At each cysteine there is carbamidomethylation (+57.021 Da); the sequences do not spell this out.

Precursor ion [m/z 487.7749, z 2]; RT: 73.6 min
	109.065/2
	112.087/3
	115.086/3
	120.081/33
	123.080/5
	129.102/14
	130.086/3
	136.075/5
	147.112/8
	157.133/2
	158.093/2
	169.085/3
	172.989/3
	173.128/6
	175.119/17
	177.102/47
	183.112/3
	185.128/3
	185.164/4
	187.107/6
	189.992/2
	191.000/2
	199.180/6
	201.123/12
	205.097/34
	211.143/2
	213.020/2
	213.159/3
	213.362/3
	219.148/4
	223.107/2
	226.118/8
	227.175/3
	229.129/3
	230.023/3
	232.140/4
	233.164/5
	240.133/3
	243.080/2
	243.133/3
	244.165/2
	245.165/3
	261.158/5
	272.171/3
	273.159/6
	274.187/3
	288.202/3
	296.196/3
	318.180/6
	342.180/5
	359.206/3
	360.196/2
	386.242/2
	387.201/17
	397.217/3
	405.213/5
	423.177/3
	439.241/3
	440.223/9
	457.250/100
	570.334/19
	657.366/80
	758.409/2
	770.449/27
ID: GFLSLPQGR (confident)
Modified residues: none
Calculated mass: 973.5345 Da
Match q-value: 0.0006
From protein: Basement membrane-specific heparan sulfate proteoglycan core protein (HSPG2, A0A2B4RF24)
Precursor neutral mass: 973.535 Da
Fragment ions: y_4 at 457.25, y_6 at 657.37, a_2 at 177.10, b_2 at 205.10, immonium F at 120.08, y_7 at 770.45, y_5 at 570.33, y_1 at 175.12, b_4-H2O at 387.20, int. LS at 201.12, y_4-NH3 at 440.22, int. PQ at 226.12, int. LS-CO at 173.13, b_3 at 318.18, int. FL at 261.16, int. FL-CO at 233.16, b_4 at 405.21, y_2 at 232.14, y_4-H2O at 439.24, y_4^2+ at 229.13, immonium R-NH3 at 112.09, int. LS-H2O at 183.11, y_3 at 360.20, y_1-NH3 at 158.09, int. LP at 211.14

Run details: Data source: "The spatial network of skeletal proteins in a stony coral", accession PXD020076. Sampled organism(s): Stylophora pistillata. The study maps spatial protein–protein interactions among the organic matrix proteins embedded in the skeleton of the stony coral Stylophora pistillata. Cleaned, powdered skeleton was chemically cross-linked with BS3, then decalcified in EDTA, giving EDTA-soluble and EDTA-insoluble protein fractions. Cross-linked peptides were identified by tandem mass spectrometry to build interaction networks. Protease: trypsin. The measurements were made on Q Exactive HF.